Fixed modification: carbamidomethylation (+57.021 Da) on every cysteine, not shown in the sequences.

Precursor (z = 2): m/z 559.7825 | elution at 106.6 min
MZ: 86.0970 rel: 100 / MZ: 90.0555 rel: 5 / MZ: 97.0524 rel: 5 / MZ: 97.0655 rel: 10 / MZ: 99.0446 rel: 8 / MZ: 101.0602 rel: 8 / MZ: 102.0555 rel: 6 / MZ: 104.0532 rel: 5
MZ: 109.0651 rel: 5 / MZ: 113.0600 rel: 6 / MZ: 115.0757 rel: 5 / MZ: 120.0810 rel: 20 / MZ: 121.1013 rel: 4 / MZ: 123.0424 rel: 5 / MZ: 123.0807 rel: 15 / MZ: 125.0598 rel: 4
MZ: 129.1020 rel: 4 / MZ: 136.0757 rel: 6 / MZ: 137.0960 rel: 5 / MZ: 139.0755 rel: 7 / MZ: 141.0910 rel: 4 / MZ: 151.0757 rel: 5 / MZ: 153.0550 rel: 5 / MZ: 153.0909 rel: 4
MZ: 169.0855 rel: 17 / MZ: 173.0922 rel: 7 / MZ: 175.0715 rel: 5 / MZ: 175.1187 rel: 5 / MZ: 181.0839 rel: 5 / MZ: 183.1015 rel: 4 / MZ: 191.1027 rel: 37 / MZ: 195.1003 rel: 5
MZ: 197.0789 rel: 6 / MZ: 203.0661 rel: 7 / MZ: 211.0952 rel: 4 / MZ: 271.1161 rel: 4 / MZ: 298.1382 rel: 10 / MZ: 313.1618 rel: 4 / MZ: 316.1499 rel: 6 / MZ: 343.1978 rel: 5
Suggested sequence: DSLAEELGLTA
Match probability: 35%
Close rivals: other 65%
Precursor neutral mass: 1117.550 Da
Fragment matches:
- imm(L/I), 86.0970
- y_1+, 90.0555
- imm(E), 102.0555
- y_2-H2O+, 173.0922
- a_2+, 175.0715
- y_2+, 191.1027
- b_2+, 203.0661
- b_3-H2O+, 298.1382
- b_3+, 316.1499
- y_4-H2O+, 343.1978

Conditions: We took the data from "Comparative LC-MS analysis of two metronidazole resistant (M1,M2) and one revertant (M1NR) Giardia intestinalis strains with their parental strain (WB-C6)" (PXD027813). The analysed material came from Giardia lamblia ATCC 50803. Conditions of this sample: material: trophozoite cells; medium: TYI-S-33; strain: WB-C6; genotype: parental, metronidazole sensitive. Digestion protease: trypsin. The measurements used Q Exactive Plus as the mass spectrometer and HCD for fragmentation.